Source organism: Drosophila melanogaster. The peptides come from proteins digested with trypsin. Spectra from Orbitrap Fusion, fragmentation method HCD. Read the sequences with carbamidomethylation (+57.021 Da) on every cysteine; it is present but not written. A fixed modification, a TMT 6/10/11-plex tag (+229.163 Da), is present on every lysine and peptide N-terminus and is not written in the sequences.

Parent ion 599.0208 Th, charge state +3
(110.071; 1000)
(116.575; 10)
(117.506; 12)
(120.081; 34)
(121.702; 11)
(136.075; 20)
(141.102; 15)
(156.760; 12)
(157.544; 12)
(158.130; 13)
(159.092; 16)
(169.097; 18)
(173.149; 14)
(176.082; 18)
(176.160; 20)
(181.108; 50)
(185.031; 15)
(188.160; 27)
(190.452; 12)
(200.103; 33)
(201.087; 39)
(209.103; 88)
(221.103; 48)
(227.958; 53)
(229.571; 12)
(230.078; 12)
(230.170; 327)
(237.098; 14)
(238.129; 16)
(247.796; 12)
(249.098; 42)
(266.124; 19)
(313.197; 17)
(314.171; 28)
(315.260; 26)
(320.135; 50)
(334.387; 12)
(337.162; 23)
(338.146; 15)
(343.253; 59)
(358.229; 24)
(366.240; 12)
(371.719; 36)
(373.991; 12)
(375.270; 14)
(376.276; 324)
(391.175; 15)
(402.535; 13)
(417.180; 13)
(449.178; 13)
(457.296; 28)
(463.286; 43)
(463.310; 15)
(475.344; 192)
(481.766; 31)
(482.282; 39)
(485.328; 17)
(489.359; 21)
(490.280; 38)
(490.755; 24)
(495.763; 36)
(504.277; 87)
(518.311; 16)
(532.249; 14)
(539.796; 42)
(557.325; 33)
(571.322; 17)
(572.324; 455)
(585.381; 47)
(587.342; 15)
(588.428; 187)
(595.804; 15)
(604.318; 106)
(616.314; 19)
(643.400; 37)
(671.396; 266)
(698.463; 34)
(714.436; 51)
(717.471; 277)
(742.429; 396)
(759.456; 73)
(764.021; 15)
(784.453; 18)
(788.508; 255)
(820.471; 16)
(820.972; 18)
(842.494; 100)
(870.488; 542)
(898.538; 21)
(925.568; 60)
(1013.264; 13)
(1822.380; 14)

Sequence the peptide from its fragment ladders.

With a charge of 3+, the precursor at m/z 599.0208 amounts to 1794.041 Da as a neutral molecule.

Series: y; read from: C-terminus; start: water plus a proton (19.018):
y1 376.276: +357.258 = K(+229.16)
y2 475.344: +99.068 = V
y3 588.428: +113.084 = L/I
y4 717.471: +129.043 = E
y5 788.508: +71.037 = A
y6 925.568: +137.060 = H
MH+ - last y ion: 869.48 = a stretch of undetermined residues

The b ions, taken from the N-terminus, build up from a proton (1.007):
b1 343.253: +342.246 = L/I with the terminal +229.16
b(n) 457.296: +114.043 = possibly N, or G + G
b(n) 572.324: +115.028 = D
b(n) 671.396: +99.072 = V
b(n) 742.429: +71.033 = A
b(n) 870.488: +128.059 = Q

The steps fix L<114.043>DVAQHAELVK, where a mass stands for residues that they leave open. Leu and Ile weigh the same, so both are written L.

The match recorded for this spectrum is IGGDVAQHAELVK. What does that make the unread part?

114.043: GG, 114.043 by calculation
The whole peptide comes to 1794.041 Da, against 1794.041 measured.

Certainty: confident, 99%
Assigned peaks:
  110.071 immonium H
  181.108 int(HA-CO)
  200.103 int(AQ)
  201.087 int(AE)
  209.103 int(HA)
  230.078 int(GGD)
  230.170 intact tag
  238.129 int(QH-CO)
  266.124 int(QH)
  314.171 int(AEL)
  315.260 a1
  320.135 int(HAE-H2O)
  337.162 int(AQH)
  338.146 int(HAE)
  343.253 b1
  376.276 y1
  457.296 b3
  463.286 y6++
  475.344 y2
  495.763 b8-NH3++
  504.277 b8++
  518.311 y7-H2O++
  539.796 b9++
  572.324 b4
  588.428 y3
  595.804 b10-NH3++
  604.318 b10++
  643.400 a5
  671.396 b5
  714.436 a6
  717.471 y4
  742.429 b6
  788.508 y5
  842.494 a7
  870.488 b7
  925.568 y6